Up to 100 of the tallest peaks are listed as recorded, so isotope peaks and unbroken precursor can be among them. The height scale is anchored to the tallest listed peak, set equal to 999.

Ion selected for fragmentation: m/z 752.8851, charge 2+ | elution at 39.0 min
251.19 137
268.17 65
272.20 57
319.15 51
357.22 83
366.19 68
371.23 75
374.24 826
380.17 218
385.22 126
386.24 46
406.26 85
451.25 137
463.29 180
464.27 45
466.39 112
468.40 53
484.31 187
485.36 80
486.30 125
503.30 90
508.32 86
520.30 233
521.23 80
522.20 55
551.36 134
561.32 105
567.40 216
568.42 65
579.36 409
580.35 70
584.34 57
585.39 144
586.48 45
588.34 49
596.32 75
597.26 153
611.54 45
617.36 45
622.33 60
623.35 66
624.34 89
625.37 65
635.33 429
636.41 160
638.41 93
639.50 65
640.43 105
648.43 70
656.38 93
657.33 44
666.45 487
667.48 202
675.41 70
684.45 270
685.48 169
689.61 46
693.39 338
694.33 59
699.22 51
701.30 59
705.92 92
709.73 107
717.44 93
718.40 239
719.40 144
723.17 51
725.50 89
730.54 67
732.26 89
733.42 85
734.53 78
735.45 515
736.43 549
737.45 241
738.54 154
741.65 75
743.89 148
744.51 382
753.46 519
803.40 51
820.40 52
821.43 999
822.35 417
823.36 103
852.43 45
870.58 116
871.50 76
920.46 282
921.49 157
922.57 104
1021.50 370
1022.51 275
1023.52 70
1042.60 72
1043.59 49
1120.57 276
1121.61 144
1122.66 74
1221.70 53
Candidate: ITAVVTVADN[+0.9840]GGSSGR (confidence 0.95)
Molecular formula: C61H105N19O25
Monoisotopic mass: 1503.7529 Da
Mass error: +1.8 ppm
Matched intensity: 45%
Bond coverage: 9 of 15
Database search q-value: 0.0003
Precursor neutral mass: 1503.756 Da
Fragment assignments:
b3-H2O	268.17
y3	319.15
a4	357.22
b4	385.22
b4 isotope	386.24
y4	406.26
y5	463.29
y5 isotope	464.27
b5-H2O	466.39
b5	484.31
b5 isotope	485.36
y6-NH3	503.30
y6	520.30
y6 isotope	521.23
b6-H2O	567.40
b6	585.39
b6 isotope	586.48
y7-H2O	617.36
y7	635.33
y7 isotope	636.41
a7	656.38
b7-H2O	666.45
b7-H2O isotope	667.48
b7	684.45
parent-H2O^2+	743.89
y9-H2O	803.40
y9	821.43
y9 isotope	822.35
b9-H2O	852.43
b9	870.58
b9 isotope	871.50
y10	920.46
y10 isotope	921.49
y11	1021.50
y11 isotope	1022.51
b11	1042.60
b11 isotope	1043.59
y12	1120.57
y12 isotope	1121.61

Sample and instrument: The biological source of the sample is Cutibacterium granulosum DSM 20700. The sample was digested using trypsin. Mass spectrometer: Orbitrap Fusion Lumos. Fragmentation method: CID. Fragment m/z values are accurate only to about 0.5.